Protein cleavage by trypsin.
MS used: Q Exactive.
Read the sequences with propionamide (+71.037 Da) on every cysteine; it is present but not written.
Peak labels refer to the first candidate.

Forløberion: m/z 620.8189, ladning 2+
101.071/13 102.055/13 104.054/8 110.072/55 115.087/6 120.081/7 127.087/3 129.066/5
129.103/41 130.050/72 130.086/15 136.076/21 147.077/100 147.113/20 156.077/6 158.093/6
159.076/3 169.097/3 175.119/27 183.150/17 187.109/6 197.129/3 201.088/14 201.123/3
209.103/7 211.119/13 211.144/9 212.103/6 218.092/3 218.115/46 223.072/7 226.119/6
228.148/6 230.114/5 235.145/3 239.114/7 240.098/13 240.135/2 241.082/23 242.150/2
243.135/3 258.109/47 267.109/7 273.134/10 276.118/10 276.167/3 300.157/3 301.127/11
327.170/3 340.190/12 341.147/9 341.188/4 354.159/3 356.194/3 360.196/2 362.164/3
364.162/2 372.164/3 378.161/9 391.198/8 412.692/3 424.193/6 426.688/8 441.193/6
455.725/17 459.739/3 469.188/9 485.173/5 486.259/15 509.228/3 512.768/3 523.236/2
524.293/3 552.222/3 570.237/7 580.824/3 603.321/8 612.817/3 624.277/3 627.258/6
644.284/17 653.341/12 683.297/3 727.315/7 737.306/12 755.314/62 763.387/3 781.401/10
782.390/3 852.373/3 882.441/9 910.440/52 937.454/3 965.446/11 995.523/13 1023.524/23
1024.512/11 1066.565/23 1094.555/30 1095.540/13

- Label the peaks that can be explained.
  147.077 (y1), 218.115 (y2), 228.148 (b2), 524.293 (b5), 653.341 (b6), 327.170 (b6(2+)), 781.401 (b7), 391.198 (b7(2+)), 910.440 (b8), 455.725 (b8(2+)), 1023.524 (b9), 1094.555 (b10), 129.066 (y1-H2O), 130.050 (y1-NH3), 201.088 (y2-NH3), 211.119 (b2-NH3), 763.387 (b7-H2O), 882.441 (a8), 995.523 (a9), 1066.565 (a10), 683.297 (internal PQAEQE), 101.071 (imm Q), 102.055 (imm E)

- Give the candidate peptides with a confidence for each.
  ARPQAEQELAQ
P(correct): 99%

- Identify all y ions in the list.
  y1 and y2.

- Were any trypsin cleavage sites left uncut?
  No missed cleavages.

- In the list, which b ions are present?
  b2, b5, b6, b7, b8, b9 and b10.